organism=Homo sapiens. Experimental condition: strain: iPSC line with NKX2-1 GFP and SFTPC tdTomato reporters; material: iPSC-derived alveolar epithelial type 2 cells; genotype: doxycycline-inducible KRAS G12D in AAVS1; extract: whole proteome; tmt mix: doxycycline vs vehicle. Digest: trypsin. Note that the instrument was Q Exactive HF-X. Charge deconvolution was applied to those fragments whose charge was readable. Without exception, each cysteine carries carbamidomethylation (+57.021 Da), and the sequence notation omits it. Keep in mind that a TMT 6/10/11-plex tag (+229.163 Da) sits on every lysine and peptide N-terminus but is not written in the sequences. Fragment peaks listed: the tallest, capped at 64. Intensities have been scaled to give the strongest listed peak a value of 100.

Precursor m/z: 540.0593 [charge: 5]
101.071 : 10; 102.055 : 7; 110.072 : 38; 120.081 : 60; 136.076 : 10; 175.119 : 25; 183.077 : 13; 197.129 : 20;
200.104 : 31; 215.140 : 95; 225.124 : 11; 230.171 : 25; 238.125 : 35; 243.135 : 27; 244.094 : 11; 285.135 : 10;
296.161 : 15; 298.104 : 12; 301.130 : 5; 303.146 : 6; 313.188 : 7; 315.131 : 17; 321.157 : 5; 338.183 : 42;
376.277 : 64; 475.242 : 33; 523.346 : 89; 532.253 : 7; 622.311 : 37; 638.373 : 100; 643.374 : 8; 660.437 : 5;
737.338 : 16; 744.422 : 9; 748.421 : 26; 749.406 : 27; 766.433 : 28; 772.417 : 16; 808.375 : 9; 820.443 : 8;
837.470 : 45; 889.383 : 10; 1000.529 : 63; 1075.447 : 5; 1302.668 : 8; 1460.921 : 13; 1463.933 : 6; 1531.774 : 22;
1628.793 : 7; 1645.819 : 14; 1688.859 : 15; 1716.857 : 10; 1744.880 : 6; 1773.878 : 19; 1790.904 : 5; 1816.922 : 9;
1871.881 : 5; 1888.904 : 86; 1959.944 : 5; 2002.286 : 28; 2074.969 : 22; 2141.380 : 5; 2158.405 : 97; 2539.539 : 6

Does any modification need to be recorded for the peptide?
None.

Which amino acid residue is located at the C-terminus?
R, that is, arginine.

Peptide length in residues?
Residue count: 21.

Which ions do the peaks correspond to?
175.119 (y1) | 338.183 (y2) | 475.242 (y3) | 238.125 (y3²⁺) | 622.311 (y4) | 737.338 (y5) | 808.375 (y6) | 643.374 (b3) | 772.417 (b4) | 1000.529 (b6) | 1531.774 (b10) | 1645.819 (b12) | 1716.857 (b13) | 1773.878 (b14) | 1888.904 (b15) | 1959.944 (b16) | 2074.969 (b17) | 321.157 (y2-NH3) | 303.146 (y4-NH3²⁺) | 313.188 (b3-H2O²⁺) | 1302.668 (b8-NH3) | 1628.793 (b12-NH3) | 1871.881 (b15-NH3) | 744.422 (a4) | 1688.859 (a13) | 244.094 (internal-AGD) | 315.131 (internal-AGDA) | 532.253 (internal-DYRP) | 101.071 (imm. Q) | 102.055 (imm. E) | 110.072 (imm. H) | 120.081 (imm. F) | 136.076 (imm. Y) | 230.171 (tag ion)

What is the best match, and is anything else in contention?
{"RQEEIDYRPDGGAGDADFHYR": 0.99}

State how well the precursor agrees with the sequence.
The calculated m/z comes out at 540.0588, for an error of +0.9 ppm.

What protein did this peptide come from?
Chloride channel CLIC-like protein 1 (CLCC1, Q96S66), residues 381 to 401.